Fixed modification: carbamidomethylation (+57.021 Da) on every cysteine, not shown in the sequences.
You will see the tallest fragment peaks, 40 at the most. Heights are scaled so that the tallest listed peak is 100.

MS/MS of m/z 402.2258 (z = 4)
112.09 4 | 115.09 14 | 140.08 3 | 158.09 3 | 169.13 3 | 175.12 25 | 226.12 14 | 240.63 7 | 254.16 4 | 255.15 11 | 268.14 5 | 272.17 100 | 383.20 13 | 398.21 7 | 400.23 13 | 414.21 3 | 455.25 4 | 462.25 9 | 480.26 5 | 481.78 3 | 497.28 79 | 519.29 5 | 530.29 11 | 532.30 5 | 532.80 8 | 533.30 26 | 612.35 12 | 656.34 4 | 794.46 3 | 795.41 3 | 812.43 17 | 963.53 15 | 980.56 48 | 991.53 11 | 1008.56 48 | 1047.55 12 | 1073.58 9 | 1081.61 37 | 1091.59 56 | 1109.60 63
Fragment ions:
m/z 175.12: y1+ +R
m/z 272.17: y2+ +P
m/z 400.23: y3+ +Q
m/z 497.28: y4+ +P
m/z 794.46: y7+ +PVT
m/z 414.21: b3+ +QRE
m/z 656.34: b5+ +LE
m/z 812.43: b6+ +R
m/z 455.25: b7++ +P
m/z 1008.56: b8+ +V
m/z 1109.60: b9+ +T
m/z 158.09: y1-NH3+
m/z 254.16: y2-H2O+
m/z 255.15: y2-NH3+
m/z 383.20: y3-NH3+
m/z 480.26: y4-NH3+
m/z 240.63: y4-NH3++
m/z 268.14: b2-NH3+
m/z 795.41: b6-NH3+
m/z 398.21: b6-NH3++
m/z 991.53: b8-NH3+
m/z 1091.59: b9-H2O+
m/z 980.56: a8+
m/z 1081.61: a9+
m/z 226.12: int. PQ
Best hit: QRELERPVTPQPR, probability 99%
PTMs: none | Chemical formula: C68H116N24O21 | Monoisotopic mass: 1604.8747 Da | Precursor mass error: -0.4 ppm | Intensity explained: 81% | Bonds covered: 9 of 12 | Organism: Sordaria macrospora | Precursor neutral mass: 1604.874 Da | Cleavage: one end was not made by the enzyme | Stretches of unproven order: Q1-E3, L4-E5

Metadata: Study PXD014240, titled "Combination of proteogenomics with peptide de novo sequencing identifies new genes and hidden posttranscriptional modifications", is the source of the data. The sample was prepared from Sordaria macrospora. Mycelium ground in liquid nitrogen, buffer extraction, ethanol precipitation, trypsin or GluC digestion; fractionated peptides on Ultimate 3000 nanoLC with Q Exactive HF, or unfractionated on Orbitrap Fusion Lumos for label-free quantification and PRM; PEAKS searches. Sample details: strain: R19027 (wild type); genotype: wild type; genome: PRJNA391581; material: mycelium; time: 7 days; medium: BMM liquid medium; method: trypsin digestion, pH 8. The proteins were cleaved with trypsin.